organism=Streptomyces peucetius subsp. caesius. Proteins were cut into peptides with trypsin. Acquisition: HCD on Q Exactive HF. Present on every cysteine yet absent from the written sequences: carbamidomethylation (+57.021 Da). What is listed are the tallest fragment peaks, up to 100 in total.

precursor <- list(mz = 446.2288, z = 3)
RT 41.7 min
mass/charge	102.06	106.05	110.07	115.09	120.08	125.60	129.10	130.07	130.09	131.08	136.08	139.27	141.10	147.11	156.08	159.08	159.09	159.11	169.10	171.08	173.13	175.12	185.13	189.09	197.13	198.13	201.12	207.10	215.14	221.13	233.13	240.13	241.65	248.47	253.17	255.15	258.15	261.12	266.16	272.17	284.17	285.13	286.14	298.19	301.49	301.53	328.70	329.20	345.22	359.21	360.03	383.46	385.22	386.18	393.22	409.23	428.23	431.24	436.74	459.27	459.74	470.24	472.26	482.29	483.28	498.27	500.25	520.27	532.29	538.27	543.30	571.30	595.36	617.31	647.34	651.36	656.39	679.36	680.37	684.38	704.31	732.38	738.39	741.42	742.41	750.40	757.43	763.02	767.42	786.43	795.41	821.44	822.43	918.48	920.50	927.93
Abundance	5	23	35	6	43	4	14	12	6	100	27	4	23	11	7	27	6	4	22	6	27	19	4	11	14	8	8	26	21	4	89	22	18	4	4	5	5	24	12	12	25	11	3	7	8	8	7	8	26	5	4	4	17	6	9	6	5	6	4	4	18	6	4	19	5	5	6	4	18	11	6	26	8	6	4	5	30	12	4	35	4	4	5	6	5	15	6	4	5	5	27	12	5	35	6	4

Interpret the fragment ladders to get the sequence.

From precursor m/z 446.2288 and charge 3+, the neutral mass comes to 1335.665 Da.

For the y series, read from the C-terminus and start from water plus a proton (19.018):
y1 147.11: +128.09 = K
y2 284.17: +137.06 = H
y3 431.24: +147.07 = F
y4 532.29: +101.05 = T
y5 679.36: +147.07 = F
y6 750.40: +71.04 = A
y7 821.44: +71.04 = A
y8 918.48: +97.04 = P
How far from the last y ion to MH+? 418.19 = an unresolved gap

Reading, N- to C-terminus: <gap 418.19>PAAFTFHK (unresolved stretches are given as masses).

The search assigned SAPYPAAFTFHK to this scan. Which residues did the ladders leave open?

SAPY accounts for the 418.19 gap (calc. 418.185).
The peptide's calculated mass is 1335.661 Da.

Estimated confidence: confident
Interpreted peaks:
110.07: immonium H
120.08: immonium F
129.10: y1-H2O+
130.09: y1-NH3+
131.08: a2+
136.08: immonium Y
147.11: y1+
159.08: b2+
240.13: int PAA
266.16: y2-H2O+
284.17: y2+
431.24: y3+
459.74: y8++
500.25: int PYPAA
532.29: y4+
679.36: y5+
732.38: y6-H2O+
750.40: y6+
821.44: y7+
918.48: y8+